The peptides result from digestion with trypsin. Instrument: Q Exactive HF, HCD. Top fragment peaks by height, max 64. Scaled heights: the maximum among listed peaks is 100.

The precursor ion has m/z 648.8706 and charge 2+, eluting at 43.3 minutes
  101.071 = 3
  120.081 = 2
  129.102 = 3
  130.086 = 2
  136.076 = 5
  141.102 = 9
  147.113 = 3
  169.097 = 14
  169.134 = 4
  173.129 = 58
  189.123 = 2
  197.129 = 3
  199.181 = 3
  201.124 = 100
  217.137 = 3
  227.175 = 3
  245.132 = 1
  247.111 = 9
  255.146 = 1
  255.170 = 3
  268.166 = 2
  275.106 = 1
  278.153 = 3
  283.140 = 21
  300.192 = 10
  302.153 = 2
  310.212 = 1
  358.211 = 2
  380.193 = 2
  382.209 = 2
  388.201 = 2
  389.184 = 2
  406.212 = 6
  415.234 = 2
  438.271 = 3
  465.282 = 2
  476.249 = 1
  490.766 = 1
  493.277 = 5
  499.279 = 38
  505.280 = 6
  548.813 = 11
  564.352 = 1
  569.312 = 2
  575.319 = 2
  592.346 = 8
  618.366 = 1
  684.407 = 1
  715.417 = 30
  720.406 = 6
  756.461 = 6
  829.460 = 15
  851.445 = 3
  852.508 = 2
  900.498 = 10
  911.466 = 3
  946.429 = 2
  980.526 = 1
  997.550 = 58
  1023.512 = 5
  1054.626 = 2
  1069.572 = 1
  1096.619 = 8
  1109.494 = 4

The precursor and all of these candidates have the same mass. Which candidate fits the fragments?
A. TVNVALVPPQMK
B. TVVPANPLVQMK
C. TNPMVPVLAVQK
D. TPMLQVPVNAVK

Choice B (TVVPANPLVQMK). Matched b and y ions per candidate: 6 for A, 16 for B, 1 for C and 2 for D.

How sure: 0.99
Ions assigned: 101.07 -> immonium Q, 129.10 -> y1-H2O+, 130.09 -> y1-NH3+, 141.10 -> internal PA-CO, 147.11 -> y1+, 169.10 -> internal PA, 169.13 -> internal VP-CO, 173.13 -> a2+, 197.13 -> internal VP, 201.12 -> b2+, 268.17 -> internal VPA, 278.15 -> y2+, 283.14 -> internal PAN, 300.19 -> b3+, 310.21 -> internal PLV, 358.21 -> y6++, 380.19 -> internal PANP, 382.21 -> internal VPAN, 388.20 -> y3-H2O+, 389.18 -> y3-NH3+, 406.21 -> y3+, 415.23 -> y7++, 438.27 -> internal PLVQ, 490.77 -> y9-NH3++, 493.28 -> internal PANPL, 499.28 -> y9++, 505.28 -> y4+, 548.81 -> y10++, 569.31 -> internal PLVQM, 592.35 -> internal PANPLV, 618.37 -> y5+, 715.42 -> y6+, 829.46 -> y7+, 900.50 -> y8+, 980.53 -> y9-NH3+, 997.55 -> y9+, 1096.62 -> y10+